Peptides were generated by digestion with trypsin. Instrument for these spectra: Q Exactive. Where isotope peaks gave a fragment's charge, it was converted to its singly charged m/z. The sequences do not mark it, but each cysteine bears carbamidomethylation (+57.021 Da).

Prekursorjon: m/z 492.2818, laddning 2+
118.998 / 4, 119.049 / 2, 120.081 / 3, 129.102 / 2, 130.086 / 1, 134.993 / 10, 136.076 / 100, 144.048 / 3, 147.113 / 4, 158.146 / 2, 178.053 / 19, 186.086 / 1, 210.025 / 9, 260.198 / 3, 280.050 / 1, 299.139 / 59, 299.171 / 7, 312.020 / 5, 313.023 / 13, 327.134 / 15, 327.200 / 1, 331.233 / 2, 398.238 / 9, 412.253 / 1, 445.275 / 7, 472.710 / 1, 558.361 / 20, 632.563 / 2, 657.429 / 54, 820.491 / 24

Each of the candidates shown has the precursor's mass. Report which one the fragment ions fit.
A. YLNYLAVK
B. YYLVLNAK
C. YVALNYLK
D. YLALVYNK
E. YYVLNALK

E, namely YYVLNALK.

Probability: 99%
Fragment ions: 136.076 is immonium Y, 299.139 is a2, 657.429 is y6, 820.491 is y7, 558.361 is y5, 327.134 is b2, 398.238 is int(VLNA), 445.275 is y4, 299.171 is int(LNA), 147.113 is y1, 260.198 is y2, 331.233 is y3, 129.102 is y1-18, 186.086 is int(NA), 327.200 is int(VLN), 412.253 is int(LNAL), 130.086 is y1-17